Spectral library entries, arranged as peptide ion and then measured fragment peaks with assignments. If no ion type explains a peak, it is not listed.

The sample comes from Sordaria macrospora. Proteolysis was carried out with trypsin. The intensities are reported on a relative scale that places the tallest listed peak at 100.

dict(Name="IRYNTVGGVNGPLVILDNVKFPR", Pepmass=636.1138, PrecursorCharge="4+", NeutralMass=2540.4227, mz=[183.149, 185.164, 211.144, 213.159, 214.118, 253.165, 268.166, 272.171, 310.213, 419.239, 620.350, 630.334, 648.347, 719.417, 747.413, 760.445, 804.438, 833.463, 861.460, 875.474, 932.528, 960.527, 988.558, 1074.557, 1101.643, 1131.579, 1200.702, 1313.771, 1410.831, 1467.862, 1564.879, 1581.905, 1777.989], abundance=[10.3, 4.6, 11.2, 4.3, 5.9, 4.9, 6.9, 14.8, 5.9, 20.9, 13.1, 14.1, 50.3, 11.5, 19.8, 17.9, 11.8, 6.0, 63.4, 29.1, 13.4, 8.4, 71.1, 6.2, 100.0, 6.7, 49.2, 6.1, 20.5, 15.5, 4.6, 12.4, 7.2], ion=["PL-CO internal", "LV-CO internal", "PL internal", "LV internal", "VN internal", "b2-NH3", "GPL internal", "y2", "PLV internal", "y3", "a5", "b5-H2O", "b5", "a6", "b6", "y6", "b7", "a8", "b8", "y7", "a9", "b9", "y8", "b10", "y9", "b11", "y10", "y11", "y12", "y13", "y14-NH3", "y14", "y17-NH3"])
Reliability: confident

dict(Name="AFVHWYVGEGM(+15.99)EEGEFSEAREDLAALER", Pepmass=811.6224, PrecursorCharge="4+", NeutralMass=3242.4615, mz=[244.092, 334.106, 455.239, 488.282, 559.322, 613.321, 641.317, 672.404, 680.345, 776.390, 804.380, 818.401, 846.911, 903.450, 960.468, 966.946, 1077.977, 1089.516, 1143.609, 1146.535, 1293.569, 1506.752, 1803.846, 1821.861], abundance=[7.0, 6.2, 12.2, 7.2, 5.8, 9.4, 24.0, 13.9, 18.2, 5.6, 36.5, 11.6, 100.0, 46.4, 17.8, 16.1, 9.0, 24.5, 18.8, 30.5, 5.4, 60.1, 17.9, 86.6], ion=["GEG internal", "EGM(+15.99) internal", "b4", "y4", "y5", "a5", "b5", "y6", "y12 2+", "a6", "b6", "y14 2+", "y15 2+", "b7", "b8", "y17-H2O 2+", "y19 2+", "b9", "y10", "b10", "b11", "y13", "y16-H2O", "y16"])
Reliability: confident